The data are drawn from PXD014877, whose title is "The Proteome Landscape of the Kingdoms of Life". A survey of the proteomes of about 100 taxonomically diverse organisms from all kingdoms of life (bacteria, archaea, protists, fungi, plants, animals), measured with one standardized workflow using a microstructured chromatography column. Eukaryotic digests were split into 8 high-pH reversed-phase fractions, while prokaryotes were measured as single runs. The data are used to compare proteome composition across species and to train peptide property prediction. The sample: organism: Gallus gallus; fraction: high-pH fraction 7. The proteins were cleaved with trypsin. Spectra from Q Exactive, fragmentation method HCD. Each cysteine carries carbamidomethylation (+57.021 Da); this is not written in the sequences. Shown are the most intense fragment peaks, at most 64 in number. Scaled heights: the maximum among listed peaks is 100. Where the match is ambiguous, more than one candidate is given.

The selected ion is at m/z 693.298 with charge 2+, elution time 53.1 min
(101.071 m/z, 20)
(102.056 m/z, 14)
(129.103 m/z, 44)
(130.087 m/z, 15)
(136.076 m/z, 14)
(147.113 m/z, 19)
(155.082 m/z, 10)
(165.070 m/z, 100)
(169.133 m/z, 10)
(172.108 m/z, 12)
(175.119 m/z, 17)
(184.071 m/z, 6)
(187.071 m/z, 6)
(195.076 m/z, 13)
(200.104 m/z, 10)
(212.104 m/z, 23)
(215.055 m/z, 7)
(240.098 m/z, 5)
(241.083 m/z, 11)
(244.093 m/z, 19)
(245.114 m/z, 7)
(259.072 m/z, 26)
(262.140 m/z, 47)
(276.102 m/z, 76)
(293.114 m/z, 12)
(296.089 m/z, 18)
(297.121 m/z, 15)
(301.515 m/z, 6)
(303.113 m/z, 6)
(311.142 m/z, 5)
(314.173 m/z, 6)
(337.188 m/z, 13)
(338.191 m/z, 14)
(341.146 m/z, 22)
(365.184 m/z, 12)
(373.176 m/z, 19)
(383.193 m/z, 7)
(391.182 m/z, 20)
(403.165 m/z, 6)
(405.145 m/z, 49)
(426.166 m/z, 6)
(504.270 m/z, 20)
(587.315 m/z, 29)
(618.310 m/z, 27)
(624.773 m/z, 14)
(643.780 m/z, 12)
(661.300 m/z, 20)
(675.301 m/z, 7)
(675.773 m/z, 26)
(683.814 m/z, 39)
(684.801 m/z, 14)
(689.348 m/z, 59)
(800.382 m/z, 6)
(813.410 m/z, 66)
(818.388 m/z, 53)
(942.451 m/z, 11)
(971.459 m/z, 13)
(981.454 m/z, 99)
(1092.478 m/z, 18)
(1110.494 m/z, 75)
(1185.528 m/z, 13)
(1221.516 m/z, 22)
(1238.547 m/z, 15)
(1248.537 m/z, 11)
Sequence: M[+15.9949]QEYEANLEDK
Certainty: 99%
Not ruled out: none in contention
Molecular formula: C57H88N14O24S
Theoretical neutral mass: 1384.5817 Da
Intensity explained: 59%
Bond coverage: 10 of 10
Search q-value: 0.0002
Protein: Annexin A5 (ANXA5, P17153)
Protein positions: 130-140
Observed mass: 1384.581 Da
Residues whose order the peaks leave open: none
Assigned peaks: y(1) = 147.11; y(2) = 262.14; y(3) = 391.18; y(4) = 504.27; y(5) = 618.31; y(6) = 689.35; y(7) = 818.39; y(8) = 981.45; y(9) = 1110.49; y(10) = 1238.55; b(2) = 276.10; b(3) = 405.15; y(1)-H2O = 129.10; y(1)-NH3 = 130.09; y(2)-NH3 = 245.11; y(3)-H2O = 373.18; y(7)-H2O = 800.38; y(9)-H2O = 1092.48; y(10)-NH3 = 1221.52; b(2)-CH4SO = 212.10; b(2)-NH3 = 259.07; b(3)-CH4SO = 341.15; p-CH4SO++ = 661.30; int. EY = 293.11; Q immonium = 101.07; E immonium = 102.06; Y immonium = 136.08